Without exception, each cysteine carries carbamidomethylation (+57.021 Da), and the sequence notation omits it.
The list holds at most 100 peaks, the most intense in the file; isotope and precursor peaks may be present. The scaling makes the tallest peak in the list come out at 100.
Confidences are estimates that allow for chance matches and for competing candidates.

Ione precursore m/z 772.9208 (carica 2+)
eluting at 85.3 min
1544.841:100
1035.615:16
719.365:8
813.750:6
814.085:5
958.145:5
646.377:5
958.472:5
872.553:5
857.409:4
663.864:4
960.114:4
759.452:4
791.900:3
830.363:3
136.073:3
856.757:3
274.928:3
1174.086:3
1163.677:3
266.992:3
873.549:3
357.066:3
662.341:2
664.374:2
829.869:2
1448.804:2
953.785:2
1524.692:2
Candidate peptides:
- AFYQYLLDAIISK (prob. 0.99)
Precursor mass error: -1.0 ppm; Protein: Uncharacterized protein (CPM_1305, A0A1N5VC02); Location: 15-27; Organism: Cuniculiplasma divulgatum
Fragment matches: y6 646.377, y7 +L 759.452, y8 +L 872.553, y9 +Y 1035.615, y10 +Q 1163.677, y11(2+) +Y 663.864, p 1544.841, imm. Y 136.073, y8 isotope 873.549

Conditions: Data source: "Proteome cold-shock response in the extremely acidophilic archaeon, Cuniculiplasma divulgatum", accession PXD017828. The biological material was derived from Cuniculiplasma divulgatum. Cells bead-beaten in ammonium bicarbonate with protease inhibitors; RapiGest denaturation, DTT/iodoacetamide, overnight trypsin digestion; glycophosphorylase B standard spiked; nanoACQUITY UPLC with SYNAPT G2-Si label-free quantification. Sample conditions: strain: S5 (JCM 30642T); material: cells; medium: modified DSMZ medium 88. The digestion used trypsin.